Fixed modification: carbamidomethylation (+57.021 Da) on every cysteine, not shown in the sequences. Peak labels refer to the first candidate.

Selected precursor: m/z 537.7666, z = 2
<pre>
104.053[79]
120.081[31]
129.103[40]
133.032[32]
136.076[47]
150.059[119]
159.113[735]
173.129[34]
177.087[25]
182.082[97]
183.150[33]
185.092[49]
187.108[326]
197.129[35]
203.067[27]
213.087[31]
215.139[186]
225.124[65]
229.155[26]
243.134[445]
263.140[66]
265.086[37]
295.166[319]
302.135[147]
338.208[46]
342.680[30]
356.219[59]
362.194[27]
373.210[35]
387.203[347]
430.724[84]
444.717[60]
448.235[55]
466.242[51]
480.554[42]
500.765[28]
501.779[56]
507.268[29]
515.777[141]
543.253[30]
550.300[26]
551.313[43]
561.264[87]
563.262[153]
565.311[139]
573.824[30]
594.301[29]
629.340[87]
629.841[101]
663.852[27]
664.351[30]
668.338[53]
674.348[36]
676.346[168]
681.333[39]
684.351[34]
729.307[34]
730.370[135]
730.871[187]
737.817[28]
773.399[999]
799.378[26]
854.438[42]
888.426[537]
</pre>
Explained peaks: 448.235 = y4 | 563.262 = y5 +D | 676.346 = y6 +L | 773.399 = y7 +P | 387.203 = y7(2+) | 888.426 = y8 +D | 444.717 = y8(2+) | 187.108 = b2 +SV | 302.135 = b3 +D | 854.438 = b8 | 159.113 = a2 | 185.092 = internal-DP-CO | 213.087 = internal-DP | 684.351 = internal-PLDRAM | 104.053 = immonium M
Suggested sequence: SVDPLDRAMA (0.99)
PTMs: none | Theoretical neutral mass: 1073.5175 Da | Mass error: +1.0 ppm | Bonds covered: 6 of 9 | Taxon: Homo sapiens | Precursor neutral mass: 1073.519 Da | Specificity: one end was not made by the enzyme

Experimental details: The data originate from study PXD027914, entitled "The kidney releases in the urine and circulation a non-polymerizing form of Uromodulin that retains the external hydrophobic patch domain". Organism: Homo sapiens. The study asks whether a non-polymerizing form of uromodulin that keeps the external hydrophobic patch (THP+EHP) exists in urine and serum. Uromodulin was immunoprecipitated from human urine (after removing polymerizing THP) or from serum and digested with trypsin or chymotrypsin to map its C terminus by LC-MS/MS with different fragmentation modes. Sample conditions: method: Orbitrap Fusion Lumos, chymotrypsin digest, EThcD. Proteins were subjected to digestion with chymotrypsin. Fragmentation used: HCD.